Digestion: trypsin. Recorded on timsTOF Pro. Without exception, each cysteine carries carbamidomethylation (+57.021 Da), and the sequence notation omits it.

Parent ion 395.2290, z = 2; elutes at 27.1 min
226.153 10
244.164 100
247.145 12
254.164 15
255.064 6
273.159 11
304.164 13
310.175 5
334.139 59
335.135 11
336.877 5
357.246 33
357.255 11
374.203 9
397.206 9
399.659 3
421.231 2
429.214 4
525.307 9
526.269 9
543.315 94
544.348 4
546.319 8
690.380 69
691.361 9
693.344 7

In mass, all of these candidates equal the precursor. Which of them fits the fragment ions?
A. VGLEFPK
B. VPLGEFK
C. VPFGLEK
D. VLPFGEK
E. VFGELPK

E, which is VFGELPK. Ion types: b and y; matched: 2 for A, 1 for B, 1 for C, 1 for D and 6 for E.

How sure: 99%
Marked peaks: 226.153 = y2-H2O; 244.164 = y2; 247.145 = b2; 304.164 = b3; 334.139 = internal FGE; 357.246 = y3; 397.206 = internal GELP; 525.307 = y5-H2O; 543.315 = y5; 690.380 = y6